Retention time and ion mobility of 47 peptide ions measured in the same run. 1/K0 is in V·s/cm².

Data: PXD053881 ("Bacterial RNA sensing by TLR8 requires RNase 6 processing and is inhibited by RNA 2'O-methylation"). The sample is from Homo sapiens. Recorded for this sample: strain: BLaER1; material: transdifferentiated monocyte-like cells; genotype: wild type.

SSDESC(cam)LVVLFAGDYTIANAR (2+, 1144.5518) RT 87.1 min; 1/K0 = 1.239
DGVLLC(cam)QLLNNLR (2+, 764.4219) RT 90.9 min; 1/K0 = 1.031
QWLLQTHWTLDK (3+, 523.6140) RT 71.0 min; 1/K0 = 0.810
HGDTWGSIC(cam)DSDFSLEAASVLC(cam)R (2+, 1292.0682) RT 82.5 min; 1/K0 = 1.301
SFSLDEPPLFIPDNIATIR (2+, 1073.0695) RT 89.7 min; 1/K0 = 1.219
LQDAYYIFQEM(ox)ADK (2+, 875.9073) RT 66.4 min; 1/K0 = 1.074
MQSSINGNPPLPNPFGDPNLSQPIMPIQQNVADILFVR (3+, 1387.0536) RT 95.1 min; 1/K0 = 1.158
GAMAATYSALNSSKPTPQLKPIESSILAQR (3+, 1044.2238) RT 69.1 min; 1/K0 = 1.125
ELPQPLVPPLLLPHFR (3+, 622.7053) RT 87.0 min; 1/K0 = 0.946
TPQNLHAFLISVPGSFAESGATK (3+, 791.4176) RT 77.4 min; 1/K0 = 0.962
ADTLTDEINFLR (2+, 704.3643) RT 77.0 min; 1/K0 = 0.979
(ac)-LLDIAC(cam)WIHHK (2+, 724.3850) RT 83.7 min; 1/K0 = 1.033
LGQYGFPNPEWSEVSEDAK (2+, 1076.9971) RT 72.5 min; 1/K0 = 1.203
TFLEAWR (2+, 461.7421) RT 56.9 min; 1/K0 = 0.772
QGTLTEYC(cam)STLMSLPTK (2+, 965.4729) RT 72.8 min; 1/K0 = 1.171
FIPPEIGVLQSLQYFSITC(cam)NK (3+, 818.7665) RT 93.4 min; 1/K0 = 0.999
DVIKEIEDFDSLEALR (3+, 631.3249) RT 86.7 min; 1/K0 = 0.869
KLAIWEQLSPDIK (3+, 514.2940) RT 69.6 min; 1/K0 = 0.786
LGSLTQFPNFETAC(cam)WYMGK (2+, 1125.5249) RT 86.4 min; 1/K0 = 1.227
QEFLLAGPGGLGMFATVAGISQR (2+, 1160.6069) RT 91.4 min; 1/K0 = 1.283
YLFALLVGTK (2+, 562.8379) RT 82.6 min; 1/K0 = 0.896
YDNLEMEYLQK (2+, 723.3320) RT 55.0 min; 1/K0 = 0.995
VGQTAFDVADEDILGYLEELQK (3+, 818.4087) RT 95.2 min; 1/K0 = 1.037
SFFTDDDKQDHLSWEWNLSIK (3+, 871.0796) RT 81.5 min; 1/K0 = 0.980
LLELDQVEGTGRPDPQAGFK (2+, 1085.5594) RT 62.0 min; 1/K0 = 1.240
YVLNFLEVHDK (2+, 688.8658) RT 64.8 min; 1/K0 = 0.989
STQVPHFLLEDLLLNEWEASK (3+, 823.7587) RT 91.8 min; 1/K0 = 0.960
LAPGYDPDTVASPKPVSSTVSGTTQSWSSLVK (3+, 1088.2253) RT 71.9 min; 1/K0 = 1.113
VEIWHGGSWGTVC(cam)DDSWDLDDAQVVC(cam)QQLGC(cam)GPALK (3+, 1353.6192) RT 85.7 min; 1/K0 = 1.126
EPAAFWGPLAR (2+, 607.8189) RT 69.4 min; 1/K0 = 0.894
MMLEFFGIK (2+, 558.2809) RT 84.3 min; 1/K0 = 0.866
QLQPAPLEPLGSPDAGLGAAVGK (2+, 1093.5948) RT 73.6 min; 1/K0 = 1.219
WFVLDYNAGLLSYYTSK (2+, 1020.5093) RT 90.1 min; 1/K0 = 1.172
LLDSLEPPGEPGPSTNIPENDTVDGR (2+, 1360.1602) RT 68.7 min; 1/K0 = 1.310
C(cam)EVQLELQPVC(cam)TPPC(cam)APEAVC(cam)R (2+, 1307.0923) RT 70.1 min; 1/K0 = 1.315
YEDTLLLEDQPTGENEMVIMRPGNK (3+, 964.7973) RT 72.5 min; 1/K0 = 1.001
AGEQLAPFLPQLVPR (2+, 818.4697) RT 84.7 min; 1/K0 = 1.042
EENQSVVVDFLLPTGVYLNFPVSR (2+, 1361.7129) RT 94.9 min; 1/K0 = 1.378
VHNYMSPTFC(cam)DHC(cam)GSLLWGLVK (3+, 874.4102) RT 76.7 min; 1/K0 = 0.963
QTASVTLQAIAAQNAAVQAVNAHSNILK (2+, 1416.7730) RT 79.3 min; 1/K0 = 1.533
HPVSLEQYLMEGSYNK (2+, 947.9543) RT 66.0 min; 1/K0 = 1.109
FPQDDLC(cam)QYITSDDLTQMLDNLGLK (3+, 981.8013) RT 95.2 min; 1/K0 = 1.143
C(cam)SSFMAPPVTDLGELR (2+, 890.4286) RT 76.5 min; 1/K0 = 1.088
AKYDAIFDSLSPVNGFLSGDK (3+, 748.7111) RT 85.4 min; 1/K0 = 0.921
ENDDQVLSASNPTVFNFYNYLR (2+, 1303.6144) RT 89.0 min; 1/K0 = 1.332
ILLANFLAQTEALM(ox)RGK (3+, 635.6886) RT 75.5 min; 1/K0 = 0.833
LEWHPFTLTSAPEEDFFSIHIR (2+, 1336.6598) RT 86.7 min; 1/K0 = 1.379